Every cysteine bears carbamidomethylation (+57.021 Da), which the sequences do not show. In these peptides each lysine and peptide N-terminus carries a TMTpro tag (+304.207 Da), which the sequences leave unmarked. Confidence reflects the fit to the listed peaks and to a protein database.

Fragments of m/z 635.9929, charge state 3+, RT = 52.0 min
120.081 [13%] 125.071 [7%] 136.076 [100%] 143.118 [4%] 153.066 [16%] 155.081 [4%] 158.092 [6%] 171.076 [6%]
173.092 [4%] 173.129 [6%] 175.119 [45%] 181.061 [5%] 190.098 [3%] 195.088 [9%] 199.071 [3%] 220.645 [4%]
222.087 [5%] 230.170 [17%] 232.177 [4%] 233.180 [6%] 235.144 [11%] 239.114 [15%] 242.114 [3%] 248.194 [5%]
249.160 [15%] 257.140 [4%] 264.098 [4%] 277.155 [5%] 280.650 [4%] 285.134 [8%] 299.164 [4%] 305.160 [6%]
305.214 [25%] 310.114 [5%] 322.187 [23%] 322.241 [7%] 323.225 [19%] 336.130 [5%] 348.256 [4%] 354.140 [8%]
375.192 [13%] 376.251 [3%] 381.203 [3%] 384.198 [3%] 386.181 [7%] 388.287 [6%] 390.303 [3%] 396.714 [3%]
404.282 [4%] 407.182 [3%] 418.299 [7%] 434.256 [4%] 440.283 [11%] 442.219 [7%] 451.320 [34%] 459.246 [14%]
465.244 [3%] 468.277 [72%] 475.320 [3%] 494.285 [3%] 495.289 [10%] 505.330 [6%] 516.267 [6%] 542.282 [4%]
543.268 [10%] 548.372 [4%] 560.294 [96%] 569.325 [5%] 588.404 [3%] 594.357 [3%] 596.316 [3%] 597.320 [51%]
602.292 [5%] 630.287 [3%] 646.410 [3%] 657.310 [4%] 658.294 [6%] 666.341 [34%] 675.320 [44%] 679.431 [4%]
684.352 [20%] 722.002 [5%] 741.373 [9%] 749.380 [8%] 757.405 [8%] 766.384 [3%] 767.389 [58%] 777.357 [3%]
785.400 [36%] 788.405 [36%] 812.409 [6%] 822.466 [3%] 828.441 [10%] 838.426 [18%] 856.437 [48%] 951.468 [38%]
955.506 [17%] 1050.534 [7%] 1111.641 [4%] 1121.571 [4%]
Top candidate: YESTAVYLDTHFR - 0.99
Modified residues: only the fixed ones
Precursor error: -1.3 ppm
Bonds covered: 12 of 12
Order not shown by the fragments: none
Peaks accounted for:
175.119,y1
322.187,y2
459.246,y3
560.294,y4
280.650,y4 2+
675.320,y5
788.405,y6
951.468,y7
1050.534,y8
1121.571,y9
468.277,b1
597.320,b2
684.352,b3
785.400,b4
856.437,b5
955.506,b6
158.092,y1-NH3
305.160,y2-NH3
442.219,y3-NH3
542.282,y4-H2O
543.268,y4-NH3
657.310,y5-H2O
658.294,y5-NH3
666.341,b3-H2O
767.389,b4-H2O
838.426,b5-H2O
440.283,a1
569.325,a2
757.405,a4
828.441,a5
155.081,int(TA-H2O)
173.092,int(TA)
239.114,int(TH)
249.160,int(YL-CO)
257.140,int(HF-CO)
277.155,int(YL)
285.134,int(HF)
336.130,int(DTH-H2O)
354.140,int(DTH)
386.181,int(THF)
120.081,F immonium
136.076,Y immonium
305.214,tag ion

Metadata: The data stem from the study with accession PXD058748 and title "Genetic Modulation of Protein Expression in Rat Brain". Species of origin: Rattus norvegicus. Experimental condition: material: whole brain. The sample was digested using trypsin. Acquisition details: instrument Orbitrap Fusion, fragmentation HCD.